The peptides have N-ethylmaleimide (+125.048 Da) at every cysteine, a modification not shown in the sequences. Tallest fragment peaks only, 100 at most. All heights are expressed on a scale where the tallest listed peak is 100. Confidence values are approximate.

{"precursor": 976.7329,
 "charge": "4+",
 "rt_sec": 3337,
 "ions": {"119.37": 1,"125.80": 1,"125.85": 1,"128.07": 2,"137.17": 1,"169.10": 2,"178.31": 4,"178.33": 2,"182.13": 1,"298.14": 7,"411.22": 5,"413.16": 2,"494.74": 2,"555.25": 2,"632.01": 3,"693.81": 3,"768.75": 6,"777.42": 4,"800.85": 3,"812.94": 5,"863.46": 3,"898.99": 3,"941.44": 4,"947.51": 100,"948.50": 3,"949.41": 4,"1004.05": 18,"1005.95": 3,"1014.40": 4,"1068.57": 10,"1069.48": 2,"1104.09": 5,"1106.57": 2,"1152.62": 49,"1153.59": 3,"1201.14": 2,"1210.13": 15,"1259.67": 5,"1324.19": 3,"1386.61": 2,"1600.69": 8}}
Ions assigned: 777.42 = y15++ | 812.94 = y16++ | 863.46 = y17++ | 898.99 = y18++ | 947.51 = y19++ | 632.01 = y19+++ | 1004.05 = y20++ | 1068.57 = y21++ | 1104.09 = y22++ | 1152.62 = y23++ | 768.75 = y23+++ | 1210.13 = y24++ | 1259.67 = y25++ | 1324.19 = y26++ | 1106.57 = y32+++ | 941.44 = b9 | 1069.48 = b10 | 1386.61 = b13 | 693.81 = b13++ | 1600.69 = b15 | 800.85 = b15++ | 949.41 = b18++ | 1005.95 = b19++ | 1201.14 = y24-H2O++ | 555.25 = b11-NH3++ | 169.10 = PA internal | 298.14 = PAE internal | 411.22 = PAEL internal | 413.16 = DPAE internal
Best candidate: GASENKPQEQGMEVDPAELPATAPQASTSVSTPAPVRR
Chance of being right: 0.90
Mods: none; Theoretical neutral mass: 3902.9069 Da; Share of listed intensity explained: 91%; Bond coverage: 15 of 37; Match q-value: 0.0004; Organism: Rhodotorula toruloides; Observed mass: 3902.902 Da; Residues the ladder does not order: G1-K6, P7-E9, G11-M12, P24-R38

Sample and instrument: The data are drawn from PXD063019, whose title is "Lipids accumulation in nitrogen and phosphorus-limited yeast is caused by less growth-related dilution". Organisms in this study: Yarrowia lipolytica and Rhodotorula toruloides. Sample conditions: strain: IFO0880; material: cells; method: label-free data-dependent acquisition, Orbitrap Fusion Lumos. Proteins were subjected to digestion with trypsin. Fragmented using HCD.